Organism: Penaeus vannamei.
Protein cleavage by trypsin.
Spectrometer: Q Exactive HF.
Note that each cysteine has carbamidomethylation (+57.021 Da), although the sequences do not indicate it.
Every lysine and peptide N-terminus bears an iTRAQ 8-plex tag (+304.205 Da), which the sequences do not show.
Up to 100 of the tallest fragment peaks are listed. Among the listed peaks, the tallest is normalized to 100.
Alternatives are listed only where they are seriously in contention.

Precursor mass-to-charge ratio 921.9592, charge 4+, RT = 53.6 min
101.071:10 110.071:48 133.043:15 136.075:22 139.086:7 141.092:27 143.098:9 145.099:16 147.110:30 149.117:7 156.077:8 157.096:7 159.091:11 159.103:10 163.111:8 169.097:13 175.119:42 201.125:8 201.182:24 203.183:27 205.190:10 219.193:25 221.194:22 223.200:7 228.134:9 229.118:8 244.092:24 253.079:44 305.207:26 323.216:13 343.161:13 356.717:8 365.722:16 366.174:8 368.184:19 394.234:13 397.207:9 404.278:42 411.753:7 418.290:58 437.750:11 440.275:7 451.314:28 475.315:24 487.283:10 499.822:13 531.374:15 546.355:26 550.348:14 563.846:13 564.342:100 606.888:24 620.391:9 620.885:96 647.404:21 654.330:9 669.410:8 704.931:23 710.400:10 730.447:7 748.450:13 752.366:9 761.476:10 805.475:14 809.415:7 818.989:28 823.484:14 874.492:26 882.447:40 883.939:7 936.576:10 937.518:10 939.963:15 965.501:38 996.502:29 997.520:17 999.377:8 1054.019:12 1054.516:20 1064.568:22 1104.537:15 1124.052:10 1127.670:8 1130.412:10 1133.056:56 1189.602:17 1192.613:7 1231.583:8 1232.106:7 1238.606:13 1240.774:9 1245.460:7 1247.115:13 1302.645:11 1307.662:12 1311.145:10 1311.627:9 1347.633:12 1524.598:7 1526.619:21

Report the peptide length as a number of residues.
A total of 33 residues.

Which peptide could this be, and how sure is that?
VAATTGCVQDLGTDLDFIRPGGAITGLCSGSDR
Confidence in the match: 99%

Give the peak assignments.
ion	m/z
y1	175.119
y14	1347.633
y15 2+	752.366
y17 2+	882.447
y18 2+	939.963
y19 2+	996.502
y20 2+	1054.019
y21 2+	1104.537
y22 2+	1133.056
y23 2+	1189.602
y24 2+	1247.115
y25 2+	1311.145
b1	404.278
b2	475.315
b3	546.355
b4	647.404
b5	748.450
b6	805.475
b7	965.501
b8	1064.568
b9	1192.613
b10	1307.662
y22-H2O 2+	1124.052
y24-NH3 2+	1238.606
y25-NH3 2+	1302.645
b5-H2O	730.447
internal VQD	343.161
Q immonium	101.071
C(cam) immonium	133.043
y20 2+ iso1	1054.516